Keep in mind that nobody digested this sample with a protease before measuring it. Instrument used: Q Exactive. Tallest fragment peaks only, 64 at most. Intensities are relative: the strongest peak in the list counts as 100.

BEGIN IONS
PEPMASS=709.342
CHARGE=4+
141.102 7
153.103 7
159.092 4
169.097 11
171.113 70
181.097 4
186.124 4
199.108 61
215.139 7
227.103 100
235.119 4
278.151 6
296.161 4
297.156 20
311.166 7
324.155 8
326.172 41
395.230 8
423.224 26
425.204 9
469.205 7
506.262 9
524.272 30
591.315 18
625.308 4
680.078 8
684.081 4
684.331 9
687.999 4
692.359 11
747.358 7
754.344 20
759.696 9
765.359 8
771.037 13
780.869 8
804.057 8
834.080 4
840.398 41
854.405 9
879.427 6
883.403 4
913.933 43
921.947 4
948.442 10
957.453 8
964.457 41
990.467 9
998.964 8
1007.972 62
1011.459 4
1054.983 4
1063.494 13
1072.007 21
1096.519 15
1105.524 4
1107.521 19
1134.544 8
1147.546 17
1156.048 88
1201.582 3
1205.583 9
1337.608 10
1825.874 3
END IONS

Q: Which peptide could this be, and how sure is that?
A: TPPEVPAQSTFWRPQTQEERPHDT, probability 0.99

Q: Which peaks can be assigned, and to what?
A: internal PA-CO at 141.10, immonium W at 159.09, internal PA at 169.10, a2 at 171.11, b2-H2O at 181.10, b2 at 199.11, internal PE at 227.10, internal PH at 235.12, b3-H2O at 278.15, b3 at 296.16, internal PAQ at 297.16, internal PPE at 324.16, internal PEV at 326.17, internal PPEV at 423.22, b4 at 425.20, y4 at 469.21, b5-H2O at 506.26, b5 at 524.27, internal PPEVPA at 591.32, y5 at 625.31, y23(4+) at 684.08, y23(4+) isotope at 684.33, b7 at 692.36, y12(2+) at 747.36, y6 at 754.34, y19(3+) at 771.04, y20(3+) at 804.06, y13(2+) at 840.40, y22(3+) at 879.43, y14(2+) at 913.93, y15(2+) at 964.46, y16-H2O(2+) at 998.96, y16(2+) at 1007.97, y8 at 1011.46, y17-NH3(2+) at 1063.49, y17(2+) at 1072.01, b19-H2O(2+) at 1096.52, b19(2+) at 1105.52, y18(2+) at 1107.52, y19(2+) at 1156.05, y20(2+) at 1205.58, y11 at 1337.61